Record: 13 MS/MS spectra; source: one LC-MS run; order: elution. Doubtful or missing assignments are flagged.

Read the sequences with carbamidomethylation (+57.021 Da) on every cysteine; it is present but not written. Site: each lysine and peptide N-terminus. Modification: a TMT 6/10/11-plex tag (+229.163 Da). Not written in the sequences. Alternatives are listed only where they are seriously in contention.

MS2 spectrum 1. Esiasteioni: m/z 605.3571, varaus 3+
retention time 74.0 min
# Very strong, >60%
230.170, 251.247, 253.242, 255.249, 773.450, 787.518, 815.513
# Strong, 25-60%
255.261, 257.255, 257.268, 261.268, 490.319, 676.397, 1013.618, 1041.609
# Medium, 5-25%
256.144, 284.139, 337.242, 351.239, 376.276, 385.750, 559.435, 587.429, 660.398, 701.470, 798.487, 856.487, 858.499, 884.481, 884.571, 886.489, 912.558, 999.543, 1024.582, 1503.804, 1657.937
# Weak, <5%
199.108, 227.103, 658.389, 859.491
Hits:
* KNNPEPWNK 0.99
Error: +2.2 ppm
Explained intensity: 59%
Residues whose order the peaks leave open: none
Peaks accounted for: 815.513: b(3), 787.518: a(3), 773.450: y(4), 230.170: tag ion, 1013.618: a(5), 1041.609: b(5), 490.319: y(2), 676.397: y(3), 912.558: b(4), 376.276: y(1), 559.435: a(1), 587.429: b(1), 351.239: b(2)++, 999.543: y(6), 884.481: y(5)-H2O, 256.144: int PW-CO, 884.571: a(4), 701.470: b(2), 798.487: b(3)-NH3, 1024.582: b(5)-NH3, 284.139: int PW, 199.108: int PE-CO, 658.389: y(3)-H2O, 227.103: int PE

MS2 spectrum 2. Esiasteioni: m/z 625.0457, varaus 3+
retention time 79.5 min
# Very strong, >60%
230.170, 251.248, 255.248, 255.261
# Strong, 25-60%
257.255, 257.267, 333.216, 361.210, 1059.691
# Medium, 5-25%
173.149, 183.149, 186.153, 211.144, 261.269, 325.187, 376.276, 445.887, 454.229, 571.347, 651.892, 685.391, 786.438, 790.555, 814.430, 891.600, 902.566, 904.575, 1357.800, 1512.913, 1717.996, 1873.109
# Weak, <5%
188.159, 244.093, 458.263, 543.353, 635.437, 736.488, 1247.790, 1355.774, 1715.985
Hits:
* MPINEPATGKK 0.99
Error: +2.2 ppm
Explained intensity: 46%
Residues whose order the peaks leave open: P6-A7, G9-K10
Peaks accounted for: 230.170: tag ion, 1059.691: y(6), 361.210: b(1), 333.216: a(1), 1512.913: y(10), 1873.109: parent, 325.187: int PIN, 891.600: y(4), 685.391: b(4), 376.276: y(1), 814.430: b(5), 790.555: y(3), 454.229: int PINE, 571.347: b(3), 651.892: y(8)++, 786.438: a(5), 458.263: b(2), 543.353: a(3)

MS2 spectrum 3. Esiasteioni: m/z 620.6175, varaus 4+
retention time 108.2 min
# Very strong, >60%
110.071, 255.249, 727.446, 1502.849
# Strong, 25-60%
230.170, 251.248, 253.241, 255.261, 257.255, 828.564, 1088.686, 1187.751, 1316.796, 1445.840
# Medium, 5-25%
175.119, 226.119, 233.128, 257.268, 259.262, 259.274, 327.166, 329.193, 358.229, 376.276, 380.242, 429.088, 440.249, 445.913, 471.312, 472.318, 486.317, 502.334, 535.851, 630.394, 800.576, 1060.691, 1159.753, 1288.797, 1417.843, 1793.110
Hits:
* QLKPYVEEGLHPQTIIR 0.99
Error: +1.8 ppm
Explained intensity: 66%
Residues whose order the peaks leave open: P4-Y5, L10-H11, T14-I16
Peaks accounted for: 1502.849: b(9), 727.446: y(6), 110.071: Imm-H, 1445.840: b(8), 230.170: tag ion, 828.564: b(3), 1316.796: b(7), 1088.686: b(5), 1187.751: b(6), 1417.843: a(8), 175.119: y(1), 630.394: y(5), 502.334: y(4), 1060.691: a(5), 358.229: b(1), 1159.753: a(6), 1288.797: a(7), 226.119: int PQ, 327.166: int PQT, 800.576: a(3), 440.249: int PQTI, 471.312: b(2)

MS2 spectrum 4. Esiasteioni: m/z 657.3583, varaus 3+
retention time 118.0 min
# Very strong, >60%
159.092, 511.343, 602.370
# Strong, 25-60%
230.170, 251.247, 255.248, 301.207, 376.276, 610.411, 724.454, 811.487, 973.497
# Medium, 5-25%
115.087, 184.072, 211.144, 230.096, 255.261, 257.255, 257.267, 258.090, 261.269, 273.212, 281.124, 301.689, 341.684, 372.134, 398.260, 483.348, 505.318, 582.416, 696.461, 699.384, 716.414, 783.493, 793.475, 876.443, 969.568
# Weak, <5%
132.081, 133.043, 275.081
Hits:
* APLVNSWPCNPEK 0.99
Error: +1.7 ppm
Explained intensity: 82%
Residues whose order the peaks leave open: none
Peaks accounted for: 159.092: Imm-W, 602.370: y(3), 511.343: b(3), 610.411: b(4), 724.454: b(5), 230.170: tag ion, 811.487: b(6), 301.207: b(1), 376.276: y(1), 973.497: y(6), 716.414: y(4), 230.096: int PC-CO, 783.493: a(6), 793.475: b(6)-H2O, 483.348: a(3), 258.090: int PC, 505.318: y(2), 273.212: a(1), 582.416: a(4), 876.443: y(5), 372.134: int PCN, 398.260: b(2), 211.144: int PL, 696.461: a(5), 699.384: y(4)-NH3, 301.689: y(3)++, 133.043: Imm-C(cam), 275.081: int CN

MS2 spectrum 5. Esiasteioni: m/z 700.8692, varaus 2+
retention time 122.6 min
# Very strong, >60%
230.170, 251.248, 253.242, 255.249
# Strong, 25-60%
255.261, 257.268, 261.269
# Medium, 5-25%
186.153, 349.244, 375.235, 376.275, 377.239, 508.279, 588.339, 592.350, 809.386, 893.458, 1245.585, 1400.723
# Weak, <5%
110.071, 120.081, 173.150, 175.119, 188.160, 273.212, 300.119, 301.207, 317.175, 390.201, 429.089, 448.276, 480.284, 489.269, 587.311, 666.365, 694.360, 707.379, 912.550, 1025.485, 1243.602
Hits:
* FMWDSEK 0.99
Error: +1.9 ppm
Explained intensity: 28%
Residues whose order the peaks leave open: S5-E6
Peaks accounted for: 230.170: tag ion, 377.239: b(1), 592.350: y(3), 349.244: a(1), 1400.723: parent, 809.386: b(4), 508.279: b(2), 376.275: y(1), 893.458: y(5), 707.379: y(4), 666.365: a(3), 120.081: Imm-F, 480.284: a(2), 694.360: b(3)
Probable second peptide in the scan: CVVILPDSIR [z=2] - 175.119: y(1), 375.235: y(3), 489.269: b(2), 587.311: y(5), 588.339: b(3), 912.550: y(8)

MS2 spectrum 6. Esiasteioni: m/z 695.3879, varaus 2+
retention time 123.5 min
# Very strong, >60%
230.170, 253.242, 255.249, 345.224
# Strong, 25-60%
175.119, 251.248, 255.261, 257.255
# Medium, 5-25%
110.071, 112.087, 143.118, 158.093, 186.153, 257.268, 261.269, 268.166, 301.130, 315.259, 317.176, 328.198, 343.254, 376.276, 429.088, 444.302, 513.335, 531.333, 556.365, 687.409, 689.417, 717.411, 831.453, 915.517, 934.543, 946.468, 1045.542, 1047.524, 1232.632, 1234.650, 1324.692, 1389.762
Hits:
* ITSWNVDGLR 0.99
Error: -0.2 ppm
Explained intensity: 40%
Residues whose order the peaks leave open: V6-D7, G8-L9
Peaks accounted for: 230.170: tag ion, 345.224: y(3), 175.119: y(1), 315.259: a(1), 343.254: b(1), 531.333: b(3), 1389.762: parent, 831.453: b(5), 158.093: y(1)-NH3, 1047.524: y(9), 946.468: y(8), 717.411: b(4), 1045.542: b(7), 689.417: a(4), 444.302: b(2), 112.087: Imm-R-NH3, 328.198: y(3)-NH3

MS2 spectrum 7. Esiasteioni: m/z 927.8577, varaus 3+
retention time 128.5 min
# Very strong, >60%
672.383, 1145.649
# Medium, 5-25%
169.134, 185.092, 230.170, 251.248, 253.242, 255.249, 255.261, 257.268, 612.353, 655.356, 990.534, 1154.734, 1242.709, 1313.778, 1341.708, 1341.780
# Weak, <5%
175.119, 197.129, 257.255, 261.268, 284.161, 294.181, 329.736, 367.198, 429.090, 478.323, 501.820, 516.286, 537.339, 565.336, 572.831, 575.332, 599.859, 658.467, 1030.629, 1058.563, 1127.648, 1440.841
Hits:
* AKPSSTDPVVPSVTLGDPPVGFR 0.90
Error: +1.2 ppm
Explained intensity: 78%
Residues whose order the peaks leave open: A1-K2, P3-T6, P11-V13, T14-D17, P19-F22
Peaks accounted for: 1145.649: b(7), 672.383: y(6), 1242.709: b(8), 1341.780: b(9), 1313.778: a(9), 655.356: y(6)-NH3, 1341.708: y(13), 230.170: tag ion, 185.092: int PS, 169.134: int PV-CO, 658.467: b(2), 1127.648: b(7)-H2O, 175.119: y(1), 1030.629: b(6), 197.129: int PV, 1058.563: y(10), 284.161: int VPS, 329.736: b(2)++, 294.181: int PPV, 575.332: y(5), 1440.841: b(10)

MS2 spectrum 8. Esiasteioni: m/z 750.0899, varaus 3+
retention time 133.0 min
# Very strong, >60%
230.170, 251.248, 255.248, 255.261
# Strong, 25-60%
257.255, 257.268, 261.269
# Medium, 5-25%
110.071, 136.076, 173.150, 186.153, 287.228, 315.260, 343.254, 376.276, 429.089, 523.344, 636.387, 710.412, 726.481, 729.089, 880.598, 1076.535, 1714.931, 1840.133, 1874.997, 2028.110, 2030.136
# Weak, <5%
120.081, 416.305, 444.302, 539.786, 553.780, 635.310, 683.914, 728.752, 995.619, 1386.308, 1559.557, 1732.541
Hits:
* ITM(+15.99)YEQELDKFK 0.90
Error: +2.2 ppm
Explained intensity: 27%
Residues whose order the peaks leave open: M3-L8
Peaks accounted for: 230.170: tag ion, 880.598: y(3), 376.276: y(1), 343.254: b(1), 315.260: a(1), 136.076: Imm-Y, 729.089: parent-CH4SO+++ 13C, 523.344: y(2), 444.302: b(2), 416.305: a(2), 728.752: parent-CH4SO+++, 995.619: y(4), 120.081: Imm-F

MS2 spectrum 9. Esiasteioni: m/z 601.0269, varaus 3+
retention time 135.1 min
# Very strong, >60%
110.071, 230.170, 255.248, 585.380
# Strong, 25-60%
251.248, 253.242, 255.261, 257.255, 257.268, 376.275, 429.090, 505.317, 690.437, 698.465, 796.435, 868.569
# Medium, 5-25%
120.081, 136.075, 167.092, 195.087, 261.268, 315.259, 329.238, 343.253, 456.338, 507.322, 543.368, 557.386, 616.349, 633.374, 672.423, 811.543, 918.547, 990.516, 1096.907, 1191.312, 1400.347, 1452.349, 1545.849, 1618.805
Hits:
* LLEILGHYQEK 0.99
Error: +2.1 ppm
Explained intensity: 54%
Residues whose order the peaks leave open: none
Peaks accounted for: 110.071: Imm-H, 230.170: tag ion, 585.380: b(3), 376.275: y(1), 505.317: y(2), 868.569: b(6), 796.435: y(4), 698.465: b(4), 811.543: b(5), 633.374: y(3), 343.253: b(1), 456.338: b(2), 167.092: int GH-CO, 136.075: Imm-Y, 195.087: int GH, 315.259: a(1), 557.386: a(3), 990.516: y(6), 616.349: y(3)-NH3

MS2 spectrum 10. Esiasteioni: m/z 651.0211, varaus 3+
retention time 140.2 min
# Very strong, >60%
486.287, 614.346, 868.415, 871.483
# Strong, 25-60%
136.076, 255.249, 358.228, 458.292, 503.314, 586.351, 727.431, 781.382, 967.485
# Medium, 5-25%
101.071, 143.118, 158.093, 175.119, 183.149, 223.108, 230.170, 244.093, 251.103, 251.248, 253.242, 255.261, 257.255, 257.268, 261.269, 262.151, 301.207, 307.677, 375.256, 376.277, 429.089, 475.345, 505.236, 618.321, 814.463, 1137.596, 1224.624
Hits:
* AGQQLSGIVSYLNESR 0.99
Error: +2.1 ppm
Explained intensity: 77%
Residues whose order the peaks leave open: N13-E14
Peaks accounted for: 614.346: b(4), 486.287: b(3), 868.415: y(7), 871.483: b(7), 967.485: y(8), 136.076: Imm-Y, 586.351: a(4), 458.292: a(3), 358.228: b(2), 727.431: b(5), 781.382: y(6), 230.170: tag ion, 618.321: y(5), 814.463: b(6), 262.151: y(2), 1224.624: y(11), 223.108: int SY-CO, 175.119: y(1), 101.071: Imm-Q, 505.236: y(4), 301.207: b(1), 1137.596: y(10), 251.103: int SY, 244.093: int NE, 158.093: y(1)-NH3

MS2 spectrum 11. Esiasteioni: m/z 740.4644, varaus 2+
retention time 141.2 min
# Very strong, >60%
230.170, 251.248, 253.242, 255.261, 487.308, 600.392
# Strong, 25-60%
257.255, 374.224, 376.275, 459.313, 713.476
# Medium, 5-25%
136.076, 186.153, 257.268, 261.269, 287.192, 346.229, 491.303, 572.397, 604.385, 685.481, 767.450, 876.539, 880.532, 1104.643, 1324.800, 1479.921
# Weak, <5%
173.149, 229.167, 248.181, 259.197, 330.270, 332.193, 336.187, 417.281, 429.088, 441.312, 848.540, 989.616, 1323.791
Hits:
* GSLIIYLDK 0.99
Error: +1.9 ppm
Explained intensity: 57%
Residues whose order the peaks leave open: none
Peaks accounted for: 230.170: tag ion, 600.392: b(4), 487.308: b(3), 374.224: b(2), 713.476: b(5), 376.275: y(1), 459.313: a(3), 767.450: y(4), 1479.921: parent, 876.539: b(6), 572.397: a(4), 880.532: y(5), 346.229: a(2), 491.303: y(2), 604.385: y(3), 287.192: b(1), 1104.643: b(8), 685.481: a(5), 136.076: Imm-Y, 259.197: a(1), 848.540: a(6), 989.616: b(7)

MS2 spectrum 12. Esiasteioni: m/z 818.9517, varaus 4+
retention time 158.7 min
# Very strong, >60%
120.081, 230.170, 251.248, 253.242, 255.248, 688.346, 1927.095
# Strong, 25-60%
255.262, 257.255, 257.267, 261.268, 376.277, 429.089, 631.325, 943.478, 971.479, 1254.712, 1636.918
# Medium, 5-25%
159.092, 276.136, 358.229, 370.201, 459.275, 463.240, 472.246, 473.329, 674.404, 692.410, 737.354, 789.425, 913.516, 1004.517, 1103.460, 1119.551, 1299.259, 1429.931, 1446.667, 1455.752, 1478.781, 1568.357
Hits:
* QTGDGPWFQVPTLDKELIDNSPK 0.90
Error: +2.4 ppm
Explained intensity: 42%
Residues whose order the peaks leave open: G3-D4, P6-W7, F8-I18, N20-S21
Peaks accounted for: 688.346: b(5), 230.170: tag ion, 120.081: Imm-F, 971.479: b(7), 631.325: b(4), 376.277: y(1), 943.478: a(7), 459.275: b(2), 674.404: y(4), 789.425: y(5), 913.516: int PTLDKE, 473.329: y(2), 358.229: b(1), 159.092: Imm-W

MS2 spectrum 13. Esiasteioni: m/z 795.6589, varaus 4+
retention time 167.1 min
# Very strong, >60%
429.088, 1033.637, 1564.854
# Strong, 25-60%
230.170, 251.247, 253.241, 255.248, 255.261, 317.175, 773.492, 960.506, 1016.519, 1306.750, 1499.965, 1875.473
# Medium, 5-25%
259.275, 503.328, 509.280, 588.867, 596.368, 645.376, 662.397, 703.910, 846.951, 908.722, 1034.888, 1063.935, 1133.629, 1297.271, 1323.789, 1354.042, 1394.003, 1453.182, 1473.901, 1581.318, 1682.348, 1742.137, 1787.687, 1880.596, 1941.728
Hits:
* AKDFIWSQEEPENMGPWSFVAPR 0.60
* anything else 0.40
Peaks accounted for: 1033.637: b(5), 1306.750: b(7), 773.492: b(3), 1016.519: y(9), 230.170: tag ion, 846.951: b(10)++, 645.376: b(7)-NH3++

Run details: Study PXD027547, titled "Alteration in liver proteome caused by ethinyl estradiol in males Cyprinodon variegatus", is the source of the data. The material is from Cyprinodon variegatus. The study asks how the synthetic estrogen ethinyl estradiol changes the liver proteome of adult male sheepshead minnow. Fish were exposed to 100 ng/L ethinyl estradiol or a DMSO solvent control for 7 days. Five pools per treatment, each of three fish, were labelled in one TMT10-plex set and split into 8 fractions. Conditions of this sample: run type: fraction series; material: liver; sex: male; TMT mix: 5 ethinyl estradiol 100 ng/L pools and 5 solvent control (DMSO) pools; time: 7 days exposure. The sample was digested using trypsin. What were the spectra measured on? LTQ Orbitrap Elite.